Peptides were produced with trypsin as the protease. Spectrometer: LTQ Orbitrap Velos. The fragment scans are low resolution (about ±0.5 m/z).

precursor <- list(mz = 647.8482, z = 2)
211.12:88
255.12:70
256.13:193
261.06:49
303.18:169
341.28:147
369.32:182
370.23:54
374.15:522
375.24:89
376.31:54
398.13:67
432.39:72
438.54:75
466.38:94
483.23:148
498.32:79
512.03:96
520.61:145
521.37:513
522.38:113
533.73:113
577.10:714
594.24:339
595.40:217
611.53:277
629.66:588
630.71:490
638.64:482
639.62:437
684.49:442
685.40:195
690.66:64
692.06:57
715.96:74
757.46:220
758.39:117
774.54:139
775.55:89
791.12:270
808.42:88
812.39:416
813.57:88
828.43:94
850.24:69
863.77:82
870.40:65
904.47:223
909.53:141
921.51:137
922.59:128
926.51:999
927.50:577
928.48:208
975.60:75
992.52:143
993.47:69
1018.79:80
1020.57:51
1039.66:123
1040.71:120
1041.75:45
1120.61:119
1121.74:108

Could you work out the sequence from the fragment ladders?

Precursor: m/z 647.8482; charge: 2+; neutral mass: 1293.682 Da.

The y ladder begins at 19.018 (water plus a proton) and is read from the C-terminus:
y2 303.18: +284.16 = a gap consistent with F + H, or H + M(+15.99), or K/Q + R
y3 374.15: +70.97 = A
y4 521.37: +147.22 = F
y5 684.49: +163.12 = Y
y6 812.39: +127.90 = K/Q
y7 926.51: +114.12 = N
y8 1039.66: +113.15 = L/I
MH+ exceeds the last y ion by 255.03, corresponding to a gap consistent with R + V

b ladder, starting at 1.007 for a proton, read from the N-terminus:
b? 256.13: +255.12 = a gap consistent with R + V
b? 369.32: +113.19 = L/I
b? 483.23: +113.91 = N
b? 611.53: +128.30 = K/Q
b? 774.54: +163.01 = Y
b? 921.51: +146.97 = F
b? 992.52: +71.01 = A
b? 1120.61: +128.09 = K/Q
From the final b ion to the full peptide (MH+, water subtracted): 156.07 = R

Partial sequence: {255.12}LN(K/Q)YFA(K/Q)R. L = Leu or Ile.

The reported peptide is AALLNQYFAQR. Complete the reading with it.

255.12 = AAL (calculated 255.158)
Its calculated mass is 1293.683 Da, and the precursor gives 1293.682.

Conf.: 99%
Labelled peaks:
y2: 303.18
y3: 374.15
y4: 521.37
y5: 684.49
y6: 812.39
y7: 926.51
y8: 1039.66
y8^2: 520.61
y9^2: 577.10
b3: 256.13
b4: 369.32
b5: 483.23
b6: 611.53
b7: 774.54
b8: 921.51
b9: 992.52
b10: 1120.61
y7-17: 909.53
b5-17: 466.38
b7-17: 757.46
b8-17: 904.47
b9-17: 975.60
a4: 341.28
precursor-18^2: 638.64
b4 iso1: 370.23
y3 iso1: 375.24
y4 iso1: 522.38
y5 iso1: 685.40
b7-17 iso1: 758.39
b7 iso1: 775.55
y6 iso1: 813.57
y7 iso1: 927.50
b9 iso1: 993.47